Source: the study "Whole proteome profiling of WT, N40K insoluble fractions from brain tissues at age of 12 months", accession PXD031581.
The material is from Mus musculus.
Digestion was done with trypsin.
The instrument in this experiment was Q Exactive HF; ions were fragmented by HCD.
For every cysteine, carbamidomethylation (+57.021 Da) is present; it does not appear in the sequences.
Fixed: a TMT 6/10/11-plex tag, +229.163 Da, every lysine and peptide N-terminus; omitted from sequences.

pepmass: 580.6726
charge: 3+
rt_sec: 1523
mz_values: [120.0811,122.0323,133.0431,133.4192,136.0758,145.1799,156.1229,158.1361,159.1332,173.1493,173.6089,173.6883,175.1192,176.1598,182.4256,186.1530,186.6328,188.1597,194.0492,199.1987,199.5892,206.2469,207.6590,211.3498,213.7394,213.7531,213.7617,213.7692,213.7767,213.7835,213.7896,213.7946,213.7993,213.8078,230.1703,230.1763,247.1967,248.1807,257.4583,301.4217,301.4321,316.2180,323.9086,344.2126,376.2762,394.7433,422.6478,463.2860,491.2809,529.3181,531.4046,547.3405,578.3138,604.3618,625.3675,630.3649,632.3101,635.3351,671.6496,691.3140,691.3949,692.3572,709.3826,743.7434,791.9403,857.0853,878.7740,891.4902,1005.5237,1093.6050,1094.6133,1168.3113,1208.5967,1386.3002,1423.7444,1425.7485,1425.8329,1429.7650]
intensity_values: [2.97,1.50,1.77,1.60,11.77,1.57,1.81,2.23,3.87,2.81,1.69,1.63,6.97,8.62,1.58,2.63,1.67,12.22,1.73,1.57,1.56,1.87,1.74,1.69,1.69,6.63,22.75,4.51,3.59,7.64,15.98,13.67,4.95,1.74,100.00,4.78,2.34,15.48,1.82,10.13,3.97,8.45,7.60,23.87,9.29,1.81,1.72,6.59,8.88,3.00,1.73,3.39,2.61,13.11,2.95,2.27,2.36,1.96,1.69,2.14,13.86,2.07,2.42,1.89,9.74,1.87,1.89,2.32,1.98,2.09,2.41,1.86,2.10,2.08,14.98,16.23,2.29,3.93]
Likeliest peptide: NFSGGKSGGNK (0.99)
Molecular formula: C67[13C]12H129N18[15N]3O22; Monoisotopic mass: 1738.9935 Da; Share of listed intensity explained: 41%; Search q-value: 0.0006; Source protein: Calcium/calmodulin-dependent protein kinase type II subunit alpha (Camk2a, P11798); Location: 312-322; Stretches of unproven order: G9-N10
Peak assignments: Imm-F at 120.0811 | intact tag at 230.1703 | a1 at 316.2180 | b1 at 344.2126 | y1 at 376.2762 | a2 at 463.2860 | b2 at 491.2809 | y3 at 547.3405 | b3 at 578.3138 | y4 at 604.3618 | y9²⁺ at 625.3675 | b4 at 635.3351 | y5 at 691.3949 | b5 at 692.3572